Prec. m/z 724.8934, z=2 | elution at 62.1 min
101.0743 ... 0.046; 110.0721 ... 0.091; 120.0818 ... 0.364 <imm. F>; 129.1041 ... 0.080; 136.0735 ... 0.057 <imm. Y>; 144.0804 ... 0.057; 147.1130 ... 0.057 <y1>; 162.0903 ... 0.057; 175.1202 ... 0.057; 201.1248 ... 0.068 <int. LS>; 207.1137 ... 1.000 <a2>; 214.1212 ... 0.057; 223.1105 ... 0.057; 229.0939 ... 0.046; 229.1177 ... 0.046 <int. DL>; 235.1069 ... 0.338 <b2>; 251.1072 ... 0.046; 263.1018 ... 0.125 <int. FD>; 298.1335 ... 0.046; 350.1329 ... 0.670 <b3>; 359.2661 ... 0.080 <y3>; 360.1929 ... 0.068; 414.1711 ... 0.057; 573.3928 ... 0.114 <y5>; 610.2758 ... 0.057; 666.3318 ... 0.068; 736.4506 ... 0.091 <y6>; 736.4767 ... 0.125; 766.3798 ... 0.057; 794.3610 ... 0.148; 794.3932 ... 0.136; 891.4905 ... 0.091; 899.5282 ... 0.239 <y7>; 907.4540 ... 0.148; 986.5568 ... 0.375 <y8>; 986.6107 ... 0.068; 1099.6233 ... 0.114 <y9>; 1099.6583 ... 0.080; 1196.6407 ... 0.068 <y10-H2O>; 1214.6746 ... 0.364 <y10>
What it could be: {"SFDLSYYTLVLK": 0.99}
Modified residues: none
Molecular formula: C70H105N13O20
Theoretical neutral mass: 1447.7599 Da
Precursor error: +8.5 ppm
Measured neutral mass: 1447.772 Da
Residues the ladder does not order: S1-F2, T8-L9, V10-L11

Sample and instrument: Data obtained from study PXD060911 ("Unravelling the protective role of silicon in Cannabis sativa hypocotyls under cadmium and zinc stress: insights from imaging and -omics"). Organism of origin: Cannabis sativa. About 50 mg hypocotyl lysed (PreOmics iST), homogenized, sequentially extracted into 3 cell wall protein fractions, Bradford quantified, 50 µg digested (iST); nanoLC (Eksigent NanoLC-425) coupled to TripleTOF 6600+. Conditions of this sample: material: hypocotyl; treatment: cadmium + silicon. Protein cleavage by trypsin. How were the spectra acquired? On TripleTOF 6600, using CID.